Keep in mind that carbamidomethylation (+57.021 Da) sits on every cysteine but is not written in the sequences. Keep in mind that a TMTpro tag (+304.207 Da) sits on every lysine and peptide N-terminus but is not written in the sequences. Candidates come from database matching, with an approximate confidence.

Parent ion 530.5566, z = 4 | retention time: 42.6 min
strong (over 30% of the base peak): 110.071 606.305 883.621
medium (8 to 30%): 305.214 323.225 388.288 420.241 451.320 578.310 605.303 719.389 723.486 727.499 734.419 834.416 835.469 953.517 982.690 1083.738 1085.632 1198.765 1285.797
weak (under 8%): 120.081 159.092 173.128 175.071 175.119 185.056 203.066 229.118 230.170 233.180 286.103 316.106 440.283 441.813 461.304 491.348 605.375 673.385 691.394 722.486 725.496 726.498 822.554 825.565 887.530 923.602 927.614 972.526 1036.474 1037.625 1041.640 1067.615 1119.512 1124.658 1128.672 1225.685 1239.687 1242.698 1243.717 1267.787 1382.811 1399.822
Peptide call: N(+0.98)GEIDSDTVKK
Assignment confidence: 99%
Competing matches: none
Chemical formula: C73[13C]21H158N16[15N]6O31 | Theoretical neutral mass: 2118.1990 Da | Bonds covered: 9 of 10 | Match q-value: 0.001 | From protein: ATP-dependent 6-phosphofructokinase, platelet type (Pfkp, P47860) | Position in protein: 151-161
Annotated peaks:
mz,ion
175.071,int. DS-28
185.056,int. DS-18
203.066,int. DS
229.118,int. ID
305.214,whole tag
420.241,b_1
451.320,y_1
578.310,a_3
606.305,b_3
691.394,a_4
719.389,b_4
834.416,b_5
883.621,y_2
982.690,y_3
1036.474,b_7
1083.738,y_4
1119.512,b_8-18
1198.765,y_5
1267.787,y_6-18
1285.797,y_6
1382.811,y_7-18

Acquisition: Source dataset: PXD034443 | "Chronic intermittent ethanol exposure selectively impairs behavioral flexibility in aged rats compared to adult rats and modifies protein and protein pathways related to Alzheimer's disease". Sample origin: Rattus norvegicus. Conditions of this sample: material: hippocampus; time: aged (70 weeks old at start); tmt mix: ethanol gavage and water gavage rats; fraction: 18. Protease for the digest: trypsin. The instrument was Q Exactive HF.